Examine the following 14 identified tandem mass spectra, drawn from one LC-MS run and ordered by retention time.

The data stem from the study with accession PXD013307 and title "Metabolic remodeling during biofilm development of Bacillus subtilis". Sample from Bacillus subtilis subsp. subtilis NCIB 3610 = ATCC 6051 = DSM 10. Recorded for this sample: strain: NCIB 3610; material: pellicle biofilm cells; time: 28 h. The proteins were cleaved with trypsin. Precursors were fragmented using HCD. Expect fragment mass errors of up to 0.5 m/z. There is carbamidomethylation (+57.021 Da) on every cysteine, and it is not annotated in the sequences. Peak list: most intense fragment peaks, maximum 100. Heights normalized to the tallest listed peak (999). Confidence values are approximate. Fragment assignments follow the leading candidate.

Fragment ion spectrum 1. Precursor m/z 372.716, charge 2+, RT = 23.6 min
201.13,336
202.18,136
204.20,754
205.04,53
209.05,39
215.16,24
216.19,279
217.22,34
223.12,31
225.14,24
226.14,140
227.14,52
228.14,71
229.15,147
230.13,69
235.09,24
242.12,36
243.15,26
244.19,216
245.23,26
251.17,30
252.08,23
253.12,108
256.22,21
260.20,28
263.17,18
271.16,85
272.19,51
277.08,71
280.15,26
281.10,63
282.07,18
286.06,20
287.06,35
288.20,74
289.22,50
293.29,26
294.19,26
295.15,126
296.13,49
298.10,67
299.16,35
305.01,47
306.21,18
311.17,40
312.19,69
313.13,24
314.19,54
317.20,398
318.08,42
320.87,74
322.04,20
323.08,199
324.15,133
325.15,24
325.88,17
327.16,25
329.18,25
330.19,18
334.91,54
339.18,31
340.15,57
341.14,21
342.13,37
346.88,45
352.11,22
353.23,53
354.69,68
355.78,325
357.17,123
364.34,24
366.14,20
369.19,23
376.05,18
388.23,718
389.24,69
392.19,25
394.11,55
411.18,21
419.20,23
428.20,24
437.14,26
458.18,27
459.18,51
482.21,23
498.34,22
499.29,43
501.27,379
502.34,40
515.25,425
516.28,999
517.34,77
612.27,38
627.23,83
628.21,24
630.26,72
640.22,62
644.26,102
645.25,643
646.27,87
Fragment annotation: 204.20 -> y2 +GK, 317.20 -> y3 +I, 388.23 -> y4 +A, 501.27 -> y5 +L, 244.19 -> b2 +NE, 357.17 -> b3 +L, 428.20 -> b4 +A, 226.14 -> b2-H2O, 339.18 -> b3-H2O, 340.15 -> b3-NH3, 411.18 -> b4-NH3, 216.19 -> a2, 329.18 -> a3, 389.24 -> y4 13C, 502.34 -> y5 13C
Peptide call: NELAIGK (probable)

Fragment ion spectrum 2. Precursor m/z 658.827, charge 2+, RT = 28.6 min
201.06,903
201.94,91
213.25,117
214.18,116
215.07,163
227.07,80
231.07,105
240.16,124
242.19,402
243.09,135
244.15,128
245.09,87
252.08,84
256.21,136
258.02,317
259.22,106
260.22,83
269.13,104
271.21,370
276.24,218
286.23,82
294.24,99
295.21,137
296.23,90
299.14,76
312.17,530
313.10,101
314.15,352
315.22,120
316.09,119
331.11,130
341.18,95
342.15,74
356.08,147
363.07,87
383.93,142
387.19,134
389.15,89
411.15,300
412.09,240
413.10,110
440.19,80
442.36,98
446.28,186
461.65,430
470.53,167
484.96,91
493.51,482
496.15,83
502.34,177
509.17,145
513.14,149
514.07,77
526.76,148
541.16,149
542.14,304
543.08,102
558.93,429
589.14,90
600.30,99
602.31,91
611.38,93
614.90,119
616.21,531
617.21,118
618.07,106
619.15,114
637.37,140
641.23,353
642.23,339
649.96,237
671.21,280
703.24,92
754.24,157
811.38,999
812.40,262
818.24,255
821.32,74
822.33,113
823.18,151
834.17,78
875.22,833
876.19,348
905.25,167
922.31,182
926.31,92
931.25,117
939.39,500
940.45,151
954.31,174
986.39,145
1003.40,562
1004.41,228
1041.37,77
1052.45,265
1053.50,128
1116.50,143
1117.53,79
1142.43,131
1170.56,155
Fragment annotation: 312.17 -> y2 +HR, 411.15 -> y3 +V, 542.14 -> y4 +M, 671.21 -> y5 +E, 818.24 -> y6 +M(ox), 875.22 -> y7 +G, 1003.40 -> y8 +Q, 502.34 -> y8^2, 1116.50 -> y9 +L, 558.93 -> y9^2, 201.06 -> b2 +SL, 314.15 -> b3 +L, 1142.43 -> b10, 649.96 -> p-H2O^2, 543.08 -> y4 13C, 876.19 -> y7 13C, 1004.41 -> y8 13C, 1117.53 -> y9 13C
Peptide call: SLLQGM(ox)EMVHR (secure)

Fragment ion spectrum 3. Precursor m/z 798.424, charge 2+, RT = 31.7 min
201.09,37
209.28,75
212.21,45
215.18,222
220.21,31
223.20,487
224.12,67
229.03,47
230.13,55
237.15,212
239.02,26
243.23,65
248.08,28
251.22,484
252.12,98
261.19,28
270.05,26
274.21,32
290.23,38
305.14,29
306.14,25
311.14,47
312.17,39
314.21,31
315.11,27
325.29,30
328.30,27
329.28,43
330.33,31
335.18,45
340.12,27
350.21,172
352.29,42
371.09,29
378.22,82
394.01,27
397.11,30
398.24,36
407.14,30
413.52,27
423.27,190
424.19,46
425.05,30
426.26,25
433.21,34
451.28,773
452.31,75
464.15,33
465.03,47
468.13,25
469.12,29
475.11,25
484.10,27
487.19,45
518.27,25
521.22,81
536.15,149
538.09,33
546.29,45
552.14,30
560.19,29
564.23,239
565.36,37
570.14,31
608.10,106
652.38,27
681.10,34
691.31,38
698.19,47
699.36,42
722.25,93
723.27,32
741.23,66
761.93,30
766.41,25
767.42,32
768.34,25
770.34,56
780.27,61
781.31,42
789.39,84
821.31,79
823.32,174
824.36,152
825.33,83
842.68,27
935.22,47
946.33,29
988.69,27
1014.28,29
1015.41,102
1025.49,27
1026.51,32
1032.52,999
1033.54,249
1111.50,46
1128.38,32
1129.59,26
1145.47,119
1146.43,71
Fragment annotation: 248.08 -> y2 +TK, 335.18 -> y3 +S, 464.15 -> y4 +E, 521.22 -> y5 +G, 608.10 -> y6 +S, 722.25 -> y7 +N, 821.31 -> y8 +V, 1032.52 -> y10 +PN, 1145.47 -> y11 +I, 215.18 -> b2 +TI, 314.21 -> b3 +V, 451.28 -> b4 +H, 564.23 -> b5 +I, 1015.41 -> y10-NH3, 433.21 -> b4-H2O, 546.29 -> b5-H2O, 423.27 -> a4, 536.15 -> a5, 789.39 -> p-H2O^2, 452.31 -> b4 13C, 565.36 -> b5 13C, 723.27 -> y7 13C, 1033.54 -> y10 13C, 1146.43 -> y11 13C
Peptide call: TIVHIPNVNSGESTK (secure)

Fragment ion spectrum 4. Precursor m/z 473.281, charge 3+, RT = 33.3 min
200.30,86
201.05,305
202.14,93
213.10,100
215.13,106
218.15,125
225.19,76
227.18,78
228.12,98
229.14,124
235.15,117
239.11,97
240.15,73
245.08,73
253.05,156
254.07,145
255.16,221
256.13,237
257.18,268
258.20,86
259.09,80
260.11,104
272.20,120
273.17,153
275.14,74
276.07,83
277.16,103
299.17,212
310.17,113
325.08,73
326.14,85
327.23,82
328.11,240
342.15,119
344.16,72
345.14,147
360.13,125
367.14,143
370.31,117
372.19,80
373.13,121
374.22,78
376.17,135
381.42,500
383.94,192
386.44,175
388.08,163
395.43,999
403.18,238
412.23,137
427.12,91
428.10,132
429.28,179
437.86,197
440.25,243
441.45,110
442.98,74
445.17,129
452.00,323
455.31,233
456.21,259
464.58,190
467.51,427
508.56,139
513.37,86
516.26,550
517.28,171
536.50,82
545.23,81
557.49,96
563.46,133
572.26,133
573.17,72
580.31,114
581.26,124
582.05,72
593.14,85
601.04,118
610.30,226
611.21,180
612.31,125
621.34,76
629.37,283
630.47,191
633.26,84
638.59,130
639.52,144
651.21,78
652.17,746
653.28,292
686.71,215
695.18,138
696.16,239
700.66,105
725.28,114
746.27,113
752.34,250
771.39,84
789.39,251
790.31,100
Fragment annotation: 218.15 -> y2 +AK, 403.18 -> y4 +GQ, 516.26 -> y5 +I, 629.37 -> y6 +I, 440.25 -> b4, 789.39 -> b7 +PDH, 395.43 -> b7^2, 452.00 -> b8^2 +I, 601.04 -> b11^2 +IGQ, 201.05 -> y2-NH3, 328.11 -> y3-H2O, 310.17 -> b3-NH3, 299.17 -> a3, 467.51 -> p-H2O^3, 517.28 -> y5 13C, 790.31 -> b7 13C
Peptide call: RLGLPDHIIGQAK (secure)

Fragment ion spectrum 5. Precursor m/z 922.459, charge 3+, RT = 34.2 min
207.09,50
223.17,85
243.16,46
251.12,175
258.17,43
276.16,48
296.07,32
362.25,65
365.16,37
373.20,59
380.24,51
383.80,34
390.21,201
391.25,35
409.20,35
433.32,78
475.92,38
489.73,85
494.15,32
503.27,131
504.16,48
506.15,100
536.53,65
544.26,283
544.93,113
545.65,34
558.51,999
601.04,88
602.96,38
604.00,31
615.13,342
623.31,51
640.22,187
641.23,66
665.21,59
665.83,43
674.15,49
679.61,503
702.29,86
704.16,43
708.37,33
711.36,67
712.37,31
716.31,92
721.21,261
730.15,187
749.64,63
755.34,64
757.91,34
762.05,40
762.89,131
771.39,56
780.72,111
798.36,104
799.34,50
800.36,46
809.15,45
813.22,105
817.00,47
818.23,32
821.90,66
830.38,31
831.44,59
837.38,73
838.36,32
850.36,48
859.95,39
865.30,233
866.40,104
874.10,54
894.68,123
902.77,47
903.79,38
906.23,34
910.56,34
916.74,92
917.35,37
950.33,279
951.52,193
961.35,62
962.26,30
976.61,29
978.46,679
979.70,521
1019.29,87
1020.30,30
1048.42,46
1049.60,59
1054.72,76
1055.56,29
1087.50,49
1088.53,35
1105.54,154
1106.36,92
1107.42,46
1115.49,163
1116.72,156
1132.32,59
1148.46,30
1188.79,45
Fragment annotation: 276.16 -> y2 +EK, 390.21 -> y3 +N, 503.27 -> y4 +L, 640.22 -> y5 +H, 711.36 -> y6 +A, 798.36 -> y7 +S, 1048.42 -> y9 +SY, 1105.54 -> y10 +G, 894.68 -> y16^2, 506.15 -> b4, 702.29 -> b6 +PV, 865.30 -> b7 +Y, 978.46 -> b8 +I, 489.73 -> b8^2, 1115.49 -> b9 +H, 558.51 -> b9^2, 615.13 -> b10^2 +L, 679.61 -> b11^2 +E, 730.15 -> b12^2 +T, 780.72 -> b13^2 +T, 623.31 -> y5-NH3, 207.09 -> a2, 916.74 -> p-H2O^3, 391.25 -> y3 13C, 504.16 -> y4 13C, 641.23 -> y5 13C, 712.37 -> y6 13C, 799.34 -> y7 13C, 866.40 -> b7 13C, 1106.36 -> y10 13C
Peptide call: YADRPVYIHLETTTGSYSAHLNEK (secure)

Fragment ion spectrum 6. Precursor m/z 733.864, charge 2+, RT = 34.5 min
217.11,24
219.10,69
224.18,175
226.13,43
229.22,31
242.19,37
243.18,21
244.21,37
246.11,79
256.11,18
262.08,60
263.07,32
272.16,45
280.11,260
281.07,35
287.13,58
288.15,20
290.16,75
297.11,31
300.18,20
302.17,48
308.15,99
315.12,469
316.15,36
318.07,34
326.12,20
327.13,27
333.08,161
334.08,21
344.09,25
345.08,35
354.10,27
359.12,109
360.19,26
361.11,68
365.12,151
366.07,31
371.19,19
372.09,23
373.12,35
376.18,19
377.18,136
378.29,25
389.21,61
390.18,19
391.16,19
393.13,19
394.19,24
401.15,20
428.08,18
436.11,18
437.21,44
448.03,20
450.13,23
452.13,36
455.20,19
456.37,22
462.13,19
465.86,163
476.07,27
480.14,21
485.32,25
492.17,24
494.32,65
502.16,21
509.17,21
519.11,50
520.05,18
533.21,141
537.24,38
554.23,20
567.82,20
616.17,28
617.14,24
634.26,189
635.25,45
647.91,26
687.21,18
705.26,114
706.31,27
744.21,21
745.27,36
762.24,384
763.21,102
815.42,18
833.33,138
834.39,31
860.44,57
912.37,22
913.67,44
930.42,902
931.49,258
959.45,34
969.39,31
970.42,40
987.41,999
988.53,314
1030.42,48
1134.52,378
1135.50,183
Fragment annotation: 246.11 -> y2 +VK, 359.12 -> y3 +I, 860.44 -> y7, 959.45 -> y8 +V, 1030.42 -> y9 +A, 219.10 -> b2 +AF, 290.16 -> b3 +A, 437.21 -> b4 +M(ox), 229.22 -> y2-NH3, 272.16 -> b3-H2O, 833.33 -> b8-NH3, 262.08 -> a3, 360.19 -> y3 13C, 834.39 -> b8-NH3 13C
Peptide call: AFAM(ox)AVDQEEIVK (probable)

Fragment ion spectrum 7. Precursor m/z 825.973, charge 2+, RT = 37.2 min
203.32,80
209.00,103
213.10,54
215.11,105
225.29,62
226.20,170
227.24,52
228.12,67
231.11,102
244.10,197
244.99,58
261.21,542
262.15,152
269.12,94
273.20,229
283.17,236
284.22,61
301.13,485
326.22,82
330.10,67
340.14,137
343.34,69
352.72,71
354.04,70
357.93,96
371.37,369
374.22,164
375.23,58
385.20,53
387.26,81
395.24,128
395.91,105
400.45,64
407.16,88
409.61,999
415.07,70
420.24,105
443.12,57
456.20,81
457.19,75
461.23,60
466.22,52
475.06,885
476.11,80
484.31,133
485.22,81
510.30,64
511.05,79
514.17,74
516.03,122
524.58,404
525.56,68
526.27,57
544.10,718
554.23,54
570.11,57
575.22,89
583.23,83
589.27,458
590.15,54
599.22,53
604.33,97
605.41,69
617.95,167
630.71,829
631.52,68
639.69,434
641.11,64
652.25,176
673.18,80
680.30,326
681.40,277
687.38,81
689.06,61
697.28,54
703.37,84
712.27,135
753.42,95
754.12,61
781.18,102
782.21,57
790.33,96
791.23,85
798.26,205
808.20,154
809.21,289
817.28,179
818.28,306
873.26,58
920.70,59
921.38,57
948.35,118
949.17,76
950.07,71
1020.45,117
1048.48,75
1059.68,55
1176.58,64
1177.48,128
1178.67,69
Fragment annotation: 261.21 -> y2 +NK, 374.22 -> y3 +I, 475.06 -> y4 +T, 604.33 -> y5 +E, 703.37 -> y6 +V, 215.11 -> b2 +TI, 371.37 -> b3 +R, 484.31 -> b4 +I, 680.30 -> b6 +PV, 948.35 -> b8 +HM, 524.58 -> b9^2 +V, 1176.58 -> b10 +E, 244.10 -> y2-NH3, 354.04 -> b3-NH3, 466.22 -> b4-H2O, 456.20 -> a4, 652.25 -> a6, 375.23 -> y3 13C, 476.11 -> y4 13C, 949.17 -> b8 13C
Peptide call: TIRIPVHMVETINK (secure)

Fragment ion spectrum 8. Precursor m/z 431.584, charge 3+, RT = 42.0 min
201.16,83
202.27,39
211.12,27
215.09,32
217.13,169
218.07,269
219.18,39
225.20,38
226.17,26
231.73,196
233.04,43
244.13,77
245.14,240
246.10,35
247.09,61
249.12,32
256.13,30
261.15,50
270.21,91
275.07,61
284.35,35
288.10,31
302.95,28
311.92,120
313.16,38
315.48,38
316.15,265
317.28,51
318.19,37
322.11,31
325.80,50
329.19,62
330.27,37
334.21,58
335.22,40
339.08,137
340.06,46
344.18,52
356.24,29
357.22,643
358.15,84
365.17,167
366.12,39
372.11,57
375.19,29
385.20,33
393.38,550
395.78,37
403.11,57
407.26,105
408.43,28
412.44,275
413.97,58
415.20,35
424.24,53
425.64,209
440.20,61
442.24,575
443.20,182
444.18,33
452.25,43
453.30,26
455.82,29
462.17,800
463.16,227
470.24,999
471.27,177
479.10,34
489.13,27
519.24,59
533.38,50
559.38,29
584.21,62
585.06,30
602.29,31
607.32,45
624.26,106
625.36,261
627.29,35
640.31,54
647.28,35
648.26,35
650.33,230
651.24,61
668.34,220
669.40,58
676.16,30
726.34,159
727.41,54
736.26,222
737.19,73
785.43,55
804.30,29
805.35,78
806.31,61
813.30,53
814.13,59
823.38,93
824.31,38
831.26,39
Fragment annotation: 218.07 -> y2 +AK, 365.17 -> y3 +F, 462.17 -> y4 +P, 231.73 -> y4^2, 625.36 -> y5 +Y, 726.34 -> y6 +T, 823.38 -> y7 +P, 412.44 -> y7^2, 270.21 -> b2 +RI, 357.22 -> b3 +S, 470.24 -> b4 +L, 668.34 -> b6 +PT, 201.16 -> y2-NH3, 339.08 -> b3-H2O, 650.33 -> b6-H2O, 407.26 -> b7-H2O^2, 329.19 -> a3, 442.24 -> a4, 425.64 -> p-H2O^3, 358.15 -> b3 13C, 366.12 -> y3 13C, 463.16 -> y4 13C, 471.27 -> b4 13C, 651.24 -> b6-H2O 13C, 669.40 -> b6 13C, 727.41 -> y6 13C, 824.31 -> y7 13C
Peptide call: RISLPTYPFAK (probable)

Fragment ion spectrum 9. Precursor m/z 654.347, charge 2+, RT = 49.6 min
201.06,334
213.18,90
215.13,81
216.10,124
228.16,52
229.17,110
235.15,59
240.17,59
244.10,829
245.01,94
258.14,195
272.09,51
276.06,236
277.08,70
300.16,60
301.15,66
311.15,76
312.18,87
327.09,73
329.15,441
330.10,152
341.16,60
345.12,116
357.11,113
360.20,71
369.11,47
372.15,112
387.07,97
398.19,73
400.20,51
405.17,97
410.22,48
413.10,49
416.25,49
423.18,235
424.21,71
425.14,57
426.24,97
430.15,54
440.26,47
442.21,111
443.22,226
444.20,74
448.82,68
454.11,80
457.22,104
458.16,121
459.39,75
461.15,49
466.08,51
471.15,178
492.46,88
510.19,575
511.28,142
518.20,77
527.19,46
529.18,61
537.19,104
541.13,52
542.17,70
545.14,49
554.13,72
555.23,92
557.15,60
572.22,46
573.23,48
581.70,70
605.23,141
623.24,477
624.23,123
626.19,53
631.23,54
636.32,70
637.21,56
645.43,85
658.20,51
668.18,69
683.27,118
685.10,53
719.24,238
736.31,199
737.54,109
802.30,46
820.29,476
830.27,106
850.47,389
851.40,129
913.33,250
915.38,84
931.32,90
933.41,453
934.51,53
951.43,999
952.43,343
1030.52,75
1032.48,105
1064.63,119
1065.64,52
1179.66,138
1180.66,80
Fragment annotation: 276.06 -> y2 +EK, 423.18 -> y3 +F, 510.19 -> y4 +S, 623.24 -> y5 +L, 736.31 -> y6 +I, 850.47 -> y7 +N, 951.43 -> y8 +T, 1064.63 -> y9 +I, 1179.66 -> y10 +D, 244.10 -> b3 +GAD, 357.11 -> b4 +I, 458.16 -> b5 +T, 572.22 -> b6 +N, 1032.48 -> b10, 258.14 -> y2-H2O, 405.17 -> y3-H2O, 605.23 -> y5-H2O, 440.26 -> b5-H2O, 554.13 -> b6-H2O, 555.23 -> b6-NH3, 668.18 -> b7-NH3, 216.10 -> a3, 329.15 -> a4, 430.15 -> a5, 645.43 -> p-H2O^2, 424.21 -> y3 13C, 511.28 -> y4 13C, 624.23 -> y5 13C, 851.40 -> y7 13C, 952.43 -> y8 13C, 1065.64 -> y9 13C, 1180.66 -> y10 13C
Peptide call: GADITNILSFEK (secure)

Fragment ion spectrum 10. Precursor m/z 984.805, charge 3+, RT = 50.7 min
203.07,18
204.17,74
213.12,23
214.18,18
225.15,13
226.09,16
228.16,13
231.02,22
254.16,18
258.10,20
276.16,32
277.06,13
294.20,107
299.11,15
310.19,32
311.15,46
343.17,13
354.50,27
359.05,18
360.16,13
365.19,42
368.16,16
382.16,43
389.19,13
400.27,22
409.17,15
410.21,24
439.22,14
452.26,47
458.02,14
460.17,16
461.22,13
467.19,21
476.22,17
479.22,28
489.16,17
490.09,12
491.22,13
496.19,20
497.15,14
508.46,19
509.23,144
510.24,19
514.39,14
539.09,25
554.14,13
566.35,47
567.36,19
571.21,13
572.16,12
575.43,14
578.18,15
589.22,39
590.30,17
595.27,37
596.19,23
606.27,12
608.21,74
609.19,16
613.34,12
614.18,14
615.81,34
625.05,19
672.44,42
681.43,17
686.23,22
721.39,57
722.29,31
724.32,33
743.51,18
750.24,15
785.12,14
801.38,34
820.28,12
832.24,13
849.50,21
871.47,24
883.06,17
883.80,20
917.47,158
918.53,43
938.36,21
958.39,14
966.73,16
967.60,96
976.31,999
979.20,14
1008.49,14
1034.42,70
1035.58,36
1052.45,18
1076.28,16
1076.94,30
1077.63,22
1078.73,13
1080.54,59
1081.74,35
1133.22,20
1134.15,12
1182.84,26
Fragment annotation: 276.16 -> y2 +EK, 1077.63 -> y9, 1133.22 -> y19^2, 231.02 -> b2 +TE, 589.22 -> b5 +NDE, 258.10 -> y2-H2O, 213.12 -> b2-H2O, 590.30 -> b5 13C, 1078.73 -> y9 13C
Peptide call: TENDEVIHAFIQEHPDFEPDLSLEK (probable)

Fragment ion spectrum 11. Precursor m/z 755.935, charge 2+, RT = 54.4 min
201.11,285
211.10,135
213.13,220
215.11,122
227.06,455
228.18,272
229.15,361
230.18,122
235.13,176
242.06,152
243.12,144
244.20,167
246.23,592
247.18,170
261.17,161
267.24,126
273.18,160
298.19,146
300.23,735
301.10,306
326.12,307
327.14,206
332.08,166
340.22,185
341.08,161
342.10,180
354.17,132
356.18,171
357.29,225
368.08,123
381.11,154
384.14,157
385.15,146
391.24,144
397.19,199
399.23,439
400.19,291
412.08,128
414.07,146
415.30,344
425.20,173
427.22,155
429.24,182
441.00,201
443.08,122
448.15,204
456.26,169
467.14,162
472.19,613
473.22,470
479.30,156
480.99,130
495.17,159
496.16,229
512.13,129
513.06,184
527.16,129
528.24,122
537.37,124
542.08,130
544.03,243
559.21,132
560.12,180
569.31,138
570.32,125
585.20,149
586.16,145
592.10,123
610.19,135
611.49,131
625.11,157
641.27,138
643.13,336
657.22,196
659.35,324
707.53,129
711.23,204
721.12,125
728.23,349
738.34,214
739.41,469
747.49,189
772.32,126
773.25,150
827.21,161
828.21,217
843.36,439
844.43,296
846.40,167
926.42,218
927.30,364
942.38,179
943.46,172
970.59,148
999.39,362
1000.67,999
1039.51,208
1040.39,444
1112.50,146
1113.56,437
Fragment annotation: 559.21 -> y5, 772.32 -> y7 +NV, 843.36 -> y8 +A, 942.38 -> y9 +V, 472.19 -> y9^2, 999.39 -> y10 +G, 1112.50 -> y11 +I, 300.23 -> b3 +GIE, 399.23 -> b4 +V, 512.13 -> b5 +I, 569.31 -> b6 +G, 739.41 -> b8 +VA, 381.11 -> b4-H2O, 844.43 -> y8 13C
Peptide call: GIEVIGVANVAEALR (secure)

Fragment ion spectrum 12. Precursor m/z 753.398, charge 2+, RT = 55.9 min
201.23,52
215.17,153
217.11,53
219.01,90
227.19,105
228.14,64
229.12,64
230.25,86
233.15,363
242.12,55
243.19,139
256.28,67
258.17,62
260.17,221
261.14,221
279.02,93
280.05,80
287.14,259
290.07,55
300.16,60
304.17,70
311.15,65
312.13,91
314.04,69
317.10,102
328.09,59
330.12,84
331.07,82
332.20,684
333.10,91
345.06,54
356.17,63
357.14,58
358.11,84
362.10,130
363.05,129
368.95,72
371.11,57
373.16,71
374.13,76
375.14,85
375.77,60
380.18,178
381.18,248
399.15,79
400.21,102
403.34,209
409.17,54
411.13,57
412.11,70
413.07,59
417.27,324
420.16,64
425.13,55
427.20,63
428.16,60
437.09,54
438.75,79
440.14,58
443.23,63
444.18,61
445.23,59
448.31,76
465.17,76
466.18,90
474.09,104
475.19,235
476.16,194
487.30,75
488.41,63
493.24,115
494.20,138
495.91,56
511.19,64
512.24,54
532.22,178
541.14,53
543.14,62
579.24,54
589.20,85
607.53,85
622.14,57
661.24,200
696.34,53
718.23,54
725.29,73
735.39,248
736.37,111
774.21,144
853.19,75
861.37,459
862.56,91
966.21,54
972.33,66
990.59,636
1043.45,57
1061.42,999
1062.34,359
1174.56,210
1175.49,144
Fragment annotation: 417.27 -> y3 +LER, 532.22 -> y4 +D, 661.24 -> y5 +E, 774.21 -> y6 +L, 861.37 -> y7 +S, 990.59 -> y8 +E, 1061.42 -> y9 +A, 1174.56 -> y10 +I, 332.20 -> b3 +LAF, 287.14 -> y2-NH3, 399.15 -> y3-H2O, 400.21 -> y3-NH3, 972.33 -> y8-H2O, 1043.45 -> y9-H2O, 314.04 -> b3-H2O, 427.20 -> b4-H2O, 862.56 -> y7 13C, 1062.34 -> y9 13C, 1175.49 -> y10 13C
Peptide call: LAFIAESLEDLER (secure)

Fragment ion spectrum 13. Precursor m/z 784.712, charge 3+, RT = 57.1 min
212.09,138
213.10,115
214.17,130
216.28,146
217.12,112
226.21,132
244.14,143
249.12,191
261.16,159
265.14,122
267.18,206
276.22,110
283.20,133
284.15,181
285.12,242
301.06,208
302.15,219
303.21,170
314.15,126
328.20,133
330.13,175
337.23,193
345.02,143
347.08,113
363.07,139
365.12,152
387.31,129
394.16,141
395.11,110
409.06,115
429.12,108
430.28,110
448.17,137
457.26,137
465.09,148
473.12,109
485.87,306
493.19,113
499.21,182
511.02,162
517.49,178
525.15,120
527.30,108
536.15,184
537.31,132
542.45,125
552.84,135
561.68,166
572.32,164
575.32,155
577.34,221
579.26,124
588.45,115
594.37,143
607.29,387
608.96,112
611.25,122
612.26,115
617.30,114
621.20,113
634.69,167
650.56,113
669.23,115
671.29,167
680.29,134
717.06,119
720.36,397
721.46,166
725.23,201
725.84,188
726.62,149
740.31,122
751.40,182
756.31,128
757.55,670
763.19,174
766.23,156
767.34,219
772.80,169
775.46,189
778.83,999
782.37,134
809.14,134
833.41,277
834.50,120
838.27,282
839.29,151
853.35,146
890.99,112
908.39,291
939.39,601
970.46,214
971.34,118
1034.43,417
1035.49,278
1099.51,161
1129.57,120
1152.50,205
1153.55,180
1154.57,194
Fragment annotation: 448.17 -> y4, 611.25 -> y5 +Y, 725.23 -> y6 +N, 838.27 -> y7 +I, 1034.43 -> y9 +PV, 763.19 -> y13^2, 939.39 -> y16^2 +GFF, 363.07 -> b4, 680.29 -> b7 +IGF, 757.55 -> b14^2, 345.02 -> b4-H2O, 778.83 -> p-H2O^3, 839.29 -> y7 13C, 1035.49 -> y9 13C
Peptide call: AGSM(ox)IGFFFTNEPVINYETAK (secure)

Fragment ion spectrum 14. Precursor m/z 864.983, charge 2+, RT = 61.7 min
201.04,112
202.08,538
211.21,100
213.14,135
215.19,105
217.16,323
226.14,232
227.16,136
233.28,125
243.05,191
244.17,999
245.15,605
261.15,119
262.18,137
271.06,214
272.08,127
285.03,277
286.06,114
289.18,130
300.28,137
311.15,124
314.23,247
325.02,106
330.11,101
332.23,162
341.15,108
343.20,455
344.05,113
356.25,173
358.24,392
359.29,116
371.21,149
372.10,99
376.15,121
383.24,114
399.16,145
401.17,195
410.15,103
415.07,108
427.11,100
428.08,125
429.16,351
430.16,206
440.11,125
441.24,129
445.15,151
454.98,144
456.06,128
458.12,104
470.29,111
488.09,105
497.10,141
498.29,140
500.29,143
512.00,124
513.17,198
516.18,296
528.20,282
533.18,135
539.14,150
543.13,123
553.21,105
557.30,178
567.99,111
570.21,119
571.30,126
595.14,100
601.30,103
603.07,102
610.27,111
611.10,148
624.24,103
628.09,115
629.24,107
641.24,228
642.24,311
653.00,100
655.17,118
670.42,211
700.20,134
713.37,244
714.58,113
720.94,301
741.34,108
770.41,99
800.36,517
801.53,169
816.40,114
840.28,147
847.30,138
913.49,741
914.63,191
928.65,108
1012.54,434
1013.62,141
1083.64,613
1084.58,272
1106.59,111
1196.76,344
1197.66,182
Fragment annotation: 244.17 -> y2 +PK, 343.20 -> y3 +V, 513.17 -> y5 +GI, 642.24 -> y6 +E, 713.37 -> y7 +A, 800.36 -> y8 +S, 913.49 -> y9 +L, 1012.54 -> y10 +V, 1083.64 -> y11 +A, 1196.76 -> y12 +L, 720.94 -> y14^2 +PF, 202.08 -> b2 +NS, 289.18 -> b3 +S, 533.18 -> b5 +PF, 816.40 -> b8 +LAV, 226.14 -> y2-H2O, 271.06 -> b3-H2O, 516.18 -> b5-NH3, 700.20 -> b7-NH3, 261.15 -> a3, 801.53 -> y8 13C, 914.63 -> y9 13C, 1013.62 -> y10 13C, 1084.58 -> y11 13C, 1197.66 -> y12 13C
Peptide call: NSSPFLAVLSAEGIVPK (secure)